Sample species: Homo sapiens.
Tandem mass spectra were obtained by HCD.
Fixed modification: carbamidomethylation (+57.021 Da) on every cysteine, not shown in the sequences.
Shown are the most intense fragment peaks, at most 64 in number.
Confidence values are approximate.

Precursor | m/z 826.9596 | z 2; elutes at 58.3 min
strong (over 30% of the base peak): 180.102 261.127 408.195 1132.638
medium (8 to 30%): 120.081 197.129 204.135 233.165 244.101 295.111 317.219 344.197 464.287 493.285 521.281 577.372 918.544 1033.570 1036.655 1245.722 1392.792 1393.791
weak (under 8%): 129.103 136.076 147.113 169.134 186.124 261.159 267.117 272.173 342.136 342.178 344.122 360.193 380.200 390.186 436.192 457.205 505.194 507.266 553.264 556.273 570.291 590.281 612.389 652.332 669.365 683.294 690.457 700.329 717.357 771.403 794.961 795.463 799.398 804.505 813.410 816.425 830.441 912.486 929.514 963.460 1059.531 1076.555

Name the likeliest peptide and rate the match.
LM(+15.99)FIVDNNILFLGK 0.99

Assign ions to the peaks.
120.081	imm F
129.103	y_1-18
147.113	y_1
186.124	y_2-18
197.129	b_2-64
204.135	y_2
233.165	int. FI-28
261.127	b_2
261.159	int. FI
267.117	int. M(+15.99)F-28
295.111	int. M(+15.99)F
317.219	y_3
342.178	int. NNI
344.122	int. DNN
344.197	b_3-64
380.200	a_3
390.186	b_3-18
408.195	b_3
457.205	int. DNNI
464.287	y_4
493.285	a_4
507.266	int. M(+15.99)FIV
521.281	b_4
577.372	y_5
690.457	y_6
794.961	precursor-64^2
795.463	precursor-64^2 iso1
804.505	y_7
918.544	y_8
963.460	b_8
1033.570	y_9
1076.555	b_9
1132.638	y_10
1245.722	y_11
1392.792	y_12
1393.791	y_12 iso1

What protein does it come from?
Plasma serine protease inhibitor (SERPINA5, P05154), residues 389 to 402.

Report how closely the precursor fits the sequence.
The error is +2.4 ppm, given a calculated m/z of 826.9577.